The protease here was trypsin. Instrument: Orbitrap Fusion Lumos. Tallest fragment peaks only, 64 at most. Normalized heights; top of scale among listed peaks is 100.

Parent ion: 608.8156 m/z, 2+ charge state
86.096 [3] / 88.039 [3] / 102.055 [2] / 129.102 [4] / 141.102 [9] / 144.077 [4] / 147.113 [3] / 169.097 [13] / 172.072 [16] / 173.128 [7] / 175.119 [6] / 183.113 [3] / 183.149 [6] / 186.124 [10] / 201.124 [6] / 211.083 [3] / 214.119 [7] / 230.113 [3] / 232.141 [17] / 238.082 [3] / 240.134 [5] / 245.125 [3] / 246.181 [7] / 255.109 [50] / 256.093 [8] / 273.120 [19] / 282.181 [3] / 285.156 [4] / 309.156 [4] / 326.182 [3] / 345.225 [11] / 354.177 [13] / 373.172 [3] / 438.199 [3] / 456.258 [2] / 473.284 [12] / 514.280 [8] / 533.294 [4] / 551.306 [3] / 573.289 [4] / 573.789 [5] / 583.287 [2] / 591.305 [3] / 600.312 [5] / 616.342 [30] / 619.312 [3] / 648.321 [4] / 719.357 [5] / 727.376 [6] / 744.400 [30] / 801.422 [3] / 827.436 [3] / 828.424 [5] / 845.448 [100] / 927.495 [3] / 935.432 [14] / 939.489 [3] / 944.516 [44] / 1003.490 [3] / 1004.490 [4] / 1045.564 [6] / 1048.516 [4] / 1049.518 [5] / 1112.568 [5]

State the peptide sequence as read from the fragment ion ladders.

At charge 2+, a precursor m/z of 608.8156 gives a neutral mass of 1215.617 Da.

y series read C-terminus first; origin at water plus a proton (19.018):
y1 175.119: +156.101 = R
y2 232.141: +57.022 = G
y3 345.225: +113.084 = L/I
y4 473.284: +128.059 = Q
y5 616.342: +143.058 = E(+14.02)
y6 744.400: +128.058 = Q
y7 845.448: +101.048 = T
y8 944.516: +99.068 = V
y9 1045.564: +101.048 = T
Last y ion to whole peptide (MH+): 171.06 = a gap consistent with G + N

b ions in order from the N-terminus, measured from a proton (1.007):
b2 172.072: +171.065 = a gap consistent with G + N
b3 273.120: +101.048 = T

Partial sequence: <gap 171.065>TVTQE[Methyl]QLGR. Any L could be I.

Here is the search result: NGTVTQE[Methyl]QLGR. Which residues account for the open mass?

171.065: NG, 171.064 by calculation
Peptide mass: 1215.621 Da (calculated).

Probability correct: 90%
Annotation: immonium L/I = 86.096, a2 = 144.077, b2 = 172.072, internal TV-CO = 173.128, y1 = 175.119, internal TV-H2O = 183.113, internal TV = 201.124, internal TQ = 230.113, y2 = 232.141, a3 = 245.125, b3-H2O = 255.109, b3-NH3 = 256.093, b3 = 273.120, y3 = 345.225, b4-H2O = 354.177, internal TQE[Methyl] = 373.172, y4-NH3 = 456.258, y4 = 473.284, y9-H2O 2+ = 514.280, b6-H2O = 583.287, y5 = 616.342, y6-NH3 = 727.376, y6 = 744.400, y7-H2O = 827.436, y7-NH3 = 828.424, y7 = 845.448, y8-NH3 = 927.495, y8 = 944.516, y9 = 1045.564